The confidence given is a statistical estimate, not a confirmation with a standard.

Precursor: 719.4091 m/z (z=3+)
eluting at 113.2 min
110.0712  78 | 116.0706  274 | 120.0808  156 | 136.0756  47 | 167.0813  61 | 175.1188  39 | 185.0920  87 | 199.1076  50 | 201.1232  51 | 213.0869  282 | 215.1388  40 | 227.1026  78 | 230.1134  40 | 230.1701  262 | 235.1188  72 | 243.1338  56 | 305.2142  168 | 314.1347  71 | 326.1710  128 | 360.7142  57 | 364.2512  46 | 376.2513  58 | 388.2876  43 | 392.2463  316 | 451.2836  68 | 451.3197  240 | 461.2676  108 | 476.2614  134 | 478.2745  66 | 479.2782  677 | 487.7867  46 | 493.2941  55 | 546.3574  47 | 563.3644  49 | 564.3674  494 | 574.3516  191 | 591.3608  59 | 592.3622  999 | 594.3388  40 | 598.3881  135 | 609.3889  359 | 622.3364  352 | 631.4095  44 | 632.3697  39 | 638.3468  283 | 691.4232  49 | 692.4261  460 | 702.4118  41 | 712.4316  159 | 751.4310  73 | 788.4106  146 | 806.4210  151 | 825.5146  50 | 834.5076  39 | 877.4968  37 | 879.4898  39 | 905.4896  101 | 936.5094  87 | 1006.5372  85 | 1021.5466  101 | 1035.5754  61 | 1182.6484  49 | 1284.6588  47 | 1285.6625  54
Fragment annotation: 120.0808: F immonium | 305.2142: tag ion | 314.1347: internal EPS | 326.1710: internal PDL | 364.2512: a1+ | 392.2463: b1+ | 451.3197: y1+ | 493.2941: b2+ | 594.3388: a3+ | 598.3881: y2+ | 622.3364: b3+ | 712.4316: y3+ | 788.4106: b5-H2O+ | 806.4210: b5+ | 825.5146: y4+ | 877.4968: a6+ | 905.4896: b6+ | 1006.5372: b7+
Matches: {"[TMTpro]-STEPSVTPDLLNFK[TMTpro]": 0.99}
Calculated monoisotopic mass: 2155.2022 Da; Error: +1.5 ppm; Matched intensity: 27%; Backbone bonds with an ion: 10 of 13; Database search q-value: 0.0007

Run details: Sample species: Homo sapiens. Protein digestion was performed with trypsin. Fragmentation by HCD; spectra measured on Orbitrap Exploris 480.